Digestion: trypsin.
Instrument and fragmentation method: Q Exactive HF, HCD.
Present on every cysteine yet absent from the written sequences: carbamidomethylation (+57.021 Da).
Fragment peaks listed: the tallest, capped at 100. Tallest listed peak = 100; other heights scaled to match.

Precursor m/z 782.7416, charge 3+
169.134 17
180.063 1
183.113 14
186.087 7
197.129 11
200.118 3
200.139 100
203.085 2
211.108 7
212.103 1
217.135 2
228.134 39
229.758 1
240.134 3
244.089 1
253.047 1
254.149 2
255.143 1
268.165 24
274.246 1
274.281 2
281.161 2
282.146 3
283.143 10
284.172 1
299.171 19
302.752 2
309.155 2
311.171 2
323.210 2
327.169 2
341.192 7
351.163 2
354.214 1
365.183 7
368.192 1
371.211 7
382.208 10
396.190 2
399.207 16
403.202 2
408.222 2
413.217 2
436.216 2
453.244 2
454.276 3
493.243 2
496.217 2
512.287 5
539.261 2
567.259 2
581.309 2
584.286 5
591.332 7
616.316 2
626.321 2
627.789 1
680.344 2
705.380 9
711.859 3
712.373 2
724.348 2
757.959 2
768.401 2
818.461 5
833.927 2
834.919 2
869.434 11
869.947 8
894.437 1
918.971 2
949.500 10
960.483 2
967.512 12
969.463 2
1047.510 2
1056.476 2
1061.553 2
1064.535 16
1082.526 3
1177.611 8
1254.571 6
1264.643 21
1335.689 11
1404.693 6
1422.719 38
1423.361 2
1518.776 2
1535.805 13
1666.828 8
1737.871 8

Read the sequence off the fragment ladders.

The precursor ion (m/z 782.7416, charge 3+) has a neutral mass of 2345.203 Da.

Stepping through the y ions from the C-terminus, beginning from water plus a proton (19.018):
y2 284.172: +265.154 = a mass that would fit H + K
y3 341.192: +57.020 = G
y4 454.276: +113.084 = L/I
y5 591.332: +137.056 = H
y6 705.380: +114.048 = N
y7 818.461: +113.081 = L/I
y8 949.500: +131.039 = M
y9 1064.535: +115.035 = D
y10 1177.611: +113.076 = L/I
y11 1264.643: +87.032 = S
y12 1335.689: +71.046 = A
y13 1422.719: +87.030 = S
y14 1535.805: +113.086 = L/I
y15 1666.828: +131.023 = M
y16 1737.871: +71.043 = A
End of the y ladder to MH+: 608.34 = an unread stretch

b ladder from the N-terminus, baseline proton = 1.007:
b2 228.134: +227.127 = a mass that would fit A + R, or L/I + N, or Q + V
b3 299.171: +71.037 = A
b4 413.217: +114.046 = N

Between the cleavages of b 413.217 and y 1737.871, by the precursor mass: 196.13 = a mass that would fit P + V

These steps get as far as (227.127 Da)AN(196.13 Da)AMLSASLDMLNHLG(265.154 Da), leaving the gaps open. Each L may be isoleucine.

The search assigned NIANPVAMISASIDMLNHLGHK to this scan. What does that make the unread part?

Gap 227.127 -> NI (227.127)
Gap 196.13 -> PV (196.121)
Gap 265.154 -> HK (265.154)
The peptide's calculated mass is 2345.198 Da.

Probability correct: 0.99
Labelled peaks: y2 at 284.172, y3 at 341.192, y4 at 454.276, y5 at 591.332, y6 at 705.380, y7 at 818.461, y8 at 949.500, y9 at 1064.535, y10 at 1177.611, y11 at 1264.643, y12 at 1335.689, y13 at 1422.719, y13 2+ at 711.859, y14 at 1535.805, y14 2+ at 768.401, y15 at 1666.828, y15 2+ at 833.927, y16 at 1737.871, y16 2+ at 869.434, y17 2+ at 918.971, y18 2+ at 967.512, b2 at 228.134, b3 at 299.171, b4 at 413.217, y9-NH3 at 1047.510, y13-H2O at 1404.693, y14-NH3 at 1518.776, b2-NH3 at 211.108, b3-H2O at 281.161, b3-NH3 at 282.146, b4-NH3 at 396.190, b5-NH3 at 493.243, a2 at 200.139, internal PV-CO at 169.134, internal AN at 186.087, internal PV at 197.129, internal AM at 203.085, internal NP at 212.103, internal PVA at 268.165, internal NPV at 311.171, internal ANPV at 382.208, internal PVAM at 399.207, internal AMIS at 403.202, internal PVAMI at 512.287